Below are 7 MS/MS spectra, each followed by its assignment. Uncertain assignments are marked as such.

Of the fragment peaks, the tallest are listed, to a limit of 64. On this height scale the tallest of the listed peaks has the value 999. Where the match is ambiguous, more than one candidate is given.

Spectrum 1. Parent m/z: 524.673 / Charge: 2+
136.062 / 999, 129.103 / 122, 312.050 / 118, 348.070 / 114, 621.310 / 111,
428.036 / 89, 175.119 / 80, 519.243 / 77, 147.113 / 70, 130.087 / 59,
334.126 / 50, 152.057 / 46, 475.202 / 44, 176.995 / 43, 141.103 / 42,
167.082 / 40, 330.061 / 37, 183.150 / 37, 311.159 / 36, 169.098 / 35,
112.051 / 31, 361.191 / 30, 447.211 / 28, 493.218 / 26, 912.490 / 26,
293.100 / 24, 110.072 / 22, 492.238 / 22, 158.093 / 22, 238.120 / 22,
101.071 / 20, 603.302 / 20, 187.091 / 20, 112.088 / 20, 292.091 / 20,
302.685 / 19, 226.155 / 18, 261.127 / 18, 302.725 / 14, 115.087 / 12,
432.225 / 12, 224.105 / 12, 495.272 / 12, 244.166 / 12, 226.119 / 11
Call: no peptide assigned

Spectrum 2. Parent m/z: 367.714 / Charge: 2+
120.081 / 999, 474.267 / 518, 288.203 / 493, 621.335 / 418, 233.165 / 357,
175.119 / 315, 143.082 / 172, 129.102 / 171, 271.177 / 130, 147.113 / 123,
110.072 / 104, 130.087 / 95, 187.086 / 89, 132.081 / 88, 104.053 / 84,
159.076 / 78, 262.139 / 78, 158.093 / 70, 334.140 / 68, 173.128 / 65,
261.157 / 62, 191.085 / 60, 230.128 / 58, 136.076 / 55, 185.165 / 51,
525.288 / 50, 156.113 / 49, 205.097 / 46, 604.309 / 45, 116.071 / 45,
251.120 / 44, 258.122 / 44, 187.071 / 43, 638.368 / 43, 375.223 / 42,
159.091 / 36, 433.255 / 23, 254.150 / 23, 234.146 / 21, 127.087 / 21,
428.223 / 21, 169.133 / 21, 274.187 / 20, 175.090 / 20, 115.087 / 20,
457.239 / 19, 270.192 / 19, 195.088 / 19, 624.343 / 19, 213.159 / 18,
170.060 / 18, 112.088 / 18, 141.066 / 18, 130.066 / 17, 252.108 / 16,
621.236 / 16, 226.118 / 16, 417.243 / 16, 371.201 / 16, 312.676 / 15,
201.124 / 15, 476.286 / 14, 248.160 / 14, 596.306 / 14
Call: unidentified

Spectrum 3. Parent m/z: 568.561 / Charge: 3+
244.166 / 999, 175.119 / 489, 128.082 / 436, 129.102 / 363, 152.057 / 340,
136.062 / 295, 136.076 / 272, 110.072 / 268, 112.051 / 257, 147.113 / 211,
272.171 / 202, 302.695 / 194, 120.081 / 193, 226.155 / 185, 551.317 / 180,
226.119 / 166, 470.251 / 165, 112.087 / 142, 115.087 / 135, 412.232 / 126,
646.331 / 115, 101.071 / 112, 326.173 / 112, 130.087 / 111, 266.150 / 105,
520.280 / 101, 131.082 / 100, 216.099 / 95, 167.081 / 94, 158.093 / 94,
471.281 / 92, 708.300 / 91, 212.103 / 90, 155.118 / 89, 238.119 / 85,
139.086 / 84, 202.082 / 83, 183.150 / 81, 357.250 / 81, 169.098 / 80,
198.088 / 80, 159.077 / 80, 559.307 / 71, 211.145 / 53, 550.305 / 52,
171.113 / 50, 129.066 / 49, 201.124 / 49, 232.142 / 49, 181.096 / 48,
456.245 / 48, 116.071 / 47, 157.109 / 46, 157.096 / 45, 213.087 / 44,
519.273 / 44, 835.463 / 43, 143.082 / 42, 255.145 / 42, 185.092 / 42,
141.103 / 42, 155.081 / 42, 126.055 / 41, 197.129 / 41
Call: none found

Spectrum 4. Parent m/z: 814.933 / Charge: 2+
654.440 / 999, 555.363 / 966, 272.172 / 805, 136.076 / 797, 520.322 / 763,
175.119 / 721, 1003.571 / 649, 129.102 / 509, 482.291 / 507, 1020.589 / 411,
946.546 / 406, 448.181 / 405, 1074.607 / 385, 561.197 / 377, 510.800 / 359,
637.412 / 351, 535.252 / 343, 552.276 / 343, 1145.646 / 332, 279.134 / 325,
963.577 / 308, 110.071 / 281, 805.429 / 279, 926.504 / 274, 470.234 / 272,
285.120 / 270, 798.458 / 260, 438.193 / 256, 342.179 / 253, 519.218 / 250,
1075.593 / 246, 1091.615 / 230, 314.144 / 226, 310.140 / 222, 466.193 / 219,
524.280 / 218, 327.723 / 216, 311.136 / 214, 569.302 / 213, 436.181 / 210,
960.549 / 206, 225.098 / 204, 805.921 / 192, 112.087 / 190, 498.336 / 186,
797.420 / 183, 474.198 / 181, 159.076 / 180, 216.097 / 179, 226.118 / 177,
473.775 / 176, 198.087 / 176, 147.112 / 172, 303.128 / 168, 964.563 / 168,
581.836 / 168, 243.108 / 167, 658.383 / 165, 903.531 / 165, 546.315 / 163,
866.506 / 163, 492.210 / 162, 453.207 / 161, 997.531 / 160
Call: none found

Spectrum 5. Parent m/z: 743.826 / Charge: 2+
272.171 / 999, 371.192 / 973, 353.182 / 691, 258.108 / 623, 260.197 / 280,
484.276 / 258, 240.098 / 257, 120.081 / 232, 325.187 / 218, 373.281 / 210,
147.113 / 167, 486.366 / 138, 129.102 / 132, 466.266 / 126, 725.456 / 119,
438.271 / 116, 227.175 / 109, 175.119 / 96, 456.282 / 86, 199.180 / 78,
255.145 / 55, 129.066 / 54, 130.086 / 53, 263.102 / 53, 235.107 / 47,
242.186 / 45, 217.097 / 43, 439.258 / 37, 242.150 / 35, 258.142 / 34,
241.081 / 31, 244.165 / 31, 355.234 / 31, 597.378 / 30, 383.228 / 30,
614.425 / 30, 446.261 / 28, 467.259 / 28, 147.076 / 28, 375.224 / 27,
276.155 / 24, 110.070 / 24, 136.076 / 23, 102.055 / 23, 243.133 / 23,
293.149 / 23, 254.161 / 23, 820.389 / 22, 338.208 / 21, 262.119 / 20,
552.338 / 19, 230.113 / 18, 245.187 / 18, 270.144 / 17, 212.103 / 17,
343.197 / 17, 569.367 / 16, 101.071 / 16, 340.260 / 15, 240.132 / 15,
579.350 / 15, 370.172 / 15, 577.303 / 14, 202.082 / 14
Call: no peptide assigned

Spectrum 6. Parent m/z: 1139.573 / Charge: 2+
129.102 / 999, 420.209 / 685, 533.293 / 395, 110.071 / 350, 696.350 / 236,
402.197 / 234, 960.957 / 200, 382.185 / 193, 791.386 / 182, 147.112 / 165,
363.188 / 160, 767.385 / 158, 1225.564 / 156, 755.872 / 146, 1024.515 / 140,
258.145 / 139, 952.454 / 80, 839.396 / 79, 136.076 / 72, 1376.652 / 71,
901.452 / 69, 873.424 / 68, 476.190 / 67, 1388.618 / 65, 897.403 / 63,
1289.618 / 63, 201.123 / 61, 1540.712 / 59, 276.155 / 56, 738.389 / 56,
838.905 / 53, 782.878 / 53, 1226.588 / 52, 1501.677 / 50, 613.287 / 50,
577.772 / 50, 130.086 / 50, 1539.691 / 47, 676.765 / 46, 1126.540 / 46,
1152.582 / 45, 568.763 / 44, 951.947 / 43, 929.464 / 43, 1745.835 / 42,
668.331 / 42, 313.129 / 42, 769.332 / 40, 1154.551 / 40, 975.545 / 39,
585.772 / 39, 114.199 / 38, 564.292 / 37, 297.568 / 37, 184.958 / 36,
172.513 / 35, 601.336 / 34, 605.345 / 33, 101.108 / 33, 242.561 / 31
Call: no peptide assigned

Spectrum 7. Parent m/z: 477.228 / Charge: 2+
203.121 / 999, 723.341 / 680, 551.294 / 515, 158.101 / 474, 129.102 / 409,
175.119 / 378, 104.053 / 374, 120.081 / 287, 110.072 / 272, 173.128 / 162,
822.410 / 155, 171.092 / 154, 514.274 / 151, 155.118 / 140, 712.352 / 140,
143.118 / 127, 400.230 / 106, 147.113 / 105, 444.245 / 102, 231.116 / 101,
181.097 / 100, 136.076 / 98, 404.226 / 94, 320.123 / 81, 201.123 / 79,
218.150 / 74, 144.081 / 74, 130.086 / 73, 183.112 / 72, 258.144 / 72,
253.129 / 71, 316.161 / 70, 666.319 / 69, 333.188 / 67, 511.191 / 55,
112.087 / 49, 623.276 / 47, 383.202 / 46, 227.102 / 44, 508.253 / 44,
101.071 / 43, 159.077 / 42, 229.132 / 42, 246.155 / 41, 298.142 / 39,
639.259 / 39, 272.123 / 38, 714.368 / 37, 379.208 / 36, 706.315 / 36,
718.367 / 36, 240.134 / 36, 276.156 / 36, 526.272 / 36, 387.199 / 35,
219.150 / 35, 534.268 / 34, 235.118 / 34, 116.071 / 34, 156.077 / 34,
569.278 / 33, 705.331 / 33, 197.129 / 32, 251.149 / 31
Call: unknown

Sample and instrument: The sample was prepared from Neurospora crassa. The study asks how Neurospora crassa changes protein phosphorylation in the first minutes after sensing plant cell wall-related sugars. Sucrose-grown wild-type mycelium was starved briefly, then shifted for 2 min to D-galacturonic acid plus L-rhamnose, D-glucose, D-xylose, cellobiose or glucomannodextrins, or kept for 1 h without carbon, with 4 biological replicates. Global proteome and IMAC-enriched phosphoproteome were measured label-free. The protein sample was treated with trypsin for digestion. Data acquired on Q Exactive.